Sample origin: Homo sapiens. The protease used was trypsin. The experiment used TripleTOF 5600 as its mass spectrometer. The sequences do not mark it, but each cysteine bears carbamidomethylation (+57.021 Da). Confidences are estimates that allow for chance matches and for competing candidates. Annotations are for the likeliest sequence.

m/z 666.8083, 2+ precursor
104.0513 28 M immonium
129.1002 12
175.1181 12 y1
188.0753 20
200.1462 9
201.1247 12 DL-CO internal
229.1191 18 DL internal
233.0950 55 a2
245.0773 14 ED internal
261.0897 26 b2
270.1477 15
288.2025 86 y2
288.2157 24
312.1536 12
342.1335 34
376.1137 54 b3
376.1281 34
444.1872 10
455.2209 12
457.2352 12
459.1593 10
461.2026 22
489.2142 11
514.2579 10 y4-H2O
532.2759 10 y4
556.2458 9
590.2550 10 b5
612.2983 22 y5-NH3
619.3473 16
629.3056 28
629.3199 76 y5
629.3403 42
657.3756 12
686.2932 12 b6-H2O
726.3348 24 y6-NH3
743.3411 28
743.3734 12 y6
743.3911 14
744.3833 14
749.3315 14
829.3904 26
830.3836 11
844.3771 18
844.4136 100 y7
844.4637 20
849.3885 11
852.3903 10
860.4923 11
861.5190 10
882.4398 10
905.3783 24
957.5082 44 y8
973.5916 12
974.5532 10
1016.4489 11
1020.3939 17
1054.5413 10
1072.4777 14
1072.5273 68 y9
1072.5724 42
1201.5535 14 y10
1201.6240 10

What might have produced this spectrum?
  MEDLTNPEDIR (confident, 99%)